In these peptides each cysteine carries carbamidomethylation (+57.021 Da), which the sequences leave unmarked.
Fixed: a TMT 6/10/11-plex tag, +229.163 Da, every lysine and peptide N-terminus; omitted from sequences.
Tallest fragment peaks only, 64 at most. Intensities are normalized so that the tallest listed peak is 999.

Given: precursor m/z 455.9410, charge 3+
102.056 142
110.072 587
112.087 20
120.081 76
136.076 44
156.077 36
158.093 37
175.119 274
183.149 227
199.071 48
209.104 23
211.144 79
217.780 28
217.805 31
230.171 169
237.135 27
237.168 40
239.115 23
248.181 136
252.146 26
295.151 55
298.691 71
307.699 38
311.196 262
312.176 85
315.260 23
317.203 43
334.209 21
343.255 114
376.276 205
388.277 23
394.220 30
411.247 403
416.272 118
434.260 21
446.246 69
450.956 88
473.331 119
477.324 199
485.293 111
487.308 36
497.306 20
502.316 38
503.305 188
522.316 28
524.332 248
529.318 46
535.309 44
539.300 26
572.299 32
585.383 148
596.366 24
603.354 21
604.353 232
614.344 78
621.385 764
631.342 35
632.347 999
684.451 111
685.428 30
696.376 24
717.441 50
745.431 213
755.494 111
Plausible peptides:
- SVSELPIVHR: 0.99
PTMs: only the fixed ones | Formula: C58[13C]4H105N16[15N]O17 | Precursor error: +2.4 ppm | Matched intensity: 70% | Cleavages seen: 9 of 9 | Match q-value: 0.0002
Explained peaks:
imm. E: 102.056
imm. H: 110.072
imm. R-NH3: 112.087
y1-NH3: 158.093
y1: 175.119
internal LP-CO: 183.149
internal LP: 211.144
whole tag: 230.171
internal VH: 237.135
y2-NH3: 295.151
y5²⁺: 311.196
y2: 312.176
b1: 317.203
a2: 388.277
y3-NH3: 394.220
y3: 411.247
b2: 416.272
b3-H2O: 485.293
b3: 503.305
y4: 524.332
y5-NH3: 604.353
y5: 621.385
b4: 632.347
y6-NH3: 717.441
b5: 745.431

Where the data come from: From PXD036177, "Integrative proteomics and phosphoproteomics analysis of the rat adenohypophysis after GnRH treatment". Species sampled: Rattus norvegicus. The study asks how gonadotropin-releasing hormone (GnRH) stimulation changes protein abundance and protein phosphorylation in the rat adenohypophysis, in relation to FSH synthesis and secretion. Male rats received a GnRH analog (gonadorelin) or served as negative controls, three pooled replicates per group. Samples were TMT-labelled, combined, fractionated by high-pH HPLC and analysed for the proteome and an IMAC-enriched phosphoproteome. Recorded for this sample: material: adenohypophysis; multiplexed conditions: negative control and GnRH (gonadorelin) treated. The proteins were cleaved with trypsin. Instrument and fragmentation method: Q Exactive HF, HCD.